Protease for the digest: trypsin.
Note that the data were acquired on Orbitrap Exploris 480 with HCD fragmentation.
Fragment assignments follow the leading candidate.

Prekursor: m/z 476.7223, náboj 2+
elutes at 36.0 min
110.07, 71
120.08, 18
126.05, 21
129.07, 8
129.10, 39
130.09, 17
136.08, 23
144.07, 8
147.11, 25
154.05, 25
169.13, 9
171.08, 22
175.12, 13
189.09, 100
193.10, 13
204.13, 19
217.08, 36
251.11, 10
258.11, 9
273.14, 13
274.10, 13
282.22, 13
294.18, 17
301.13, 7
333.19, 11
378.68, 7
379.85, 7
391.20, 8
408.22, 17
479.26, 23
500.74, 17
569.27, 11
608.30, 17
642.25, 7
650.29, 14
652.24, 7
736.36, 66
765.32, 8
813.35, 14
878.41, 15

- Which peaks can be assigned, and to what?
  147.11 y1, 294.18 y2, 408.22 y3, 479.26 y4, 608.30 y5, 736.36 y7, 217.08 b2, 274.10 b3, 129.10 y1-H2O, 130.09 y1-NH3, 391.20 y3-NH3, 189.09 a2, 129.07 internal GA, 258.11 internal EGA, 120.08 imm F

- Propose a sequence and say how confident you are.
  SEGAEANFK
Estimated confidence: confident, 99%
Alternatives: nothing close

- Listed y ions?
  y1, y2, y3, y4, y5 and y7.

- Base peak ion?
  The ion a2 accounts for m/z 189.09: the first 2 residues (SE), charge 1+, minus CO.